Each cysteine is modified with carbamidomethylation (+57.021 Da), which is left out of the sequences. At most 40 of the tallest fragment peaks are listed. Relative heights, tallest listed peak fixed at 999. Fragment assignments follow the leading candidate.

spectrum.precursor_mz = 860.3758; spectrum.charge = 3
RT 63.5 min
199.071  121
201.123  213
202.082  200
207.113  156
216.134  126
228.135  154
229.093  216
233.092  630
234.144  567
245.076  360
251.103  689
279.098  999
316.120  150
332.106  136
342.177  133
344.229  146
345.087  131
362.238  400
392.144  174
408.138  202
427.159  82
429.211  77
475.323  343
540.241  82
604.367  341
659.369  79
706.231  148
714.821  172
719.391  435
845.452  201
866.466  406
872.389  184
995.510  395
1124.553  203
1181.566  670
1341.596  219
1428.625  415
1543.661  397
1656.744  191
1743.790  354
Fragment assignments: {"234.14": "y2 +SK", "362.24": "y3 +K", "475.32": "y4 +L", "604.37": "y5 +E", "719.39": "y6 +D", "866.47": "y7 +F", "995.51": "y8 +E", "1124.55": "y9 +E", "1181.57": "y10 +G", "1341.60": "y11 +C", "1428.63": "y12 +S", "714.82": "y12 2+", "1543.66": "y13 +D", "1656.74": "y14 +L", "1743.79": "y15 +S", "872.39": "y15 2+", "279.10": "b2 +YD", "408.14": "b3 +E", "216.13": "y2-H2O", "344.23": "y3-H2O", "706.23": "b6-NH3", "251.10": "a2", "201.12": "internal LS", "202.08": "internal SN", "228.14": "internal NL", "229.09": "internal NN", "245.08": "internal DE", "332.11": "internal DES", "342.18": "internal NNL", "392.14": "internal EFD", "429.21": "internal SNNL"}
Likeliest peptide: YDESNNLSLDSCGEEFDELKSK
ID confidence: very high
Error: +1.5 ppm
Matched intensity: 86%
Bond coverage: 16 of 21
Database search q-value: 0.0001
Protein's organism: Dreissena polymorpha
Measured neutral mass: 2578.106 Da

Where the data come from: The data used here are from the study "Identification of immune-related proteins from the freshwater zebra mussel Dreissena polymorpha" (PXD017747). organism=Dreissena polymorpha. The digest was prepared with trypsin. Instrument used: Q Exactive HF.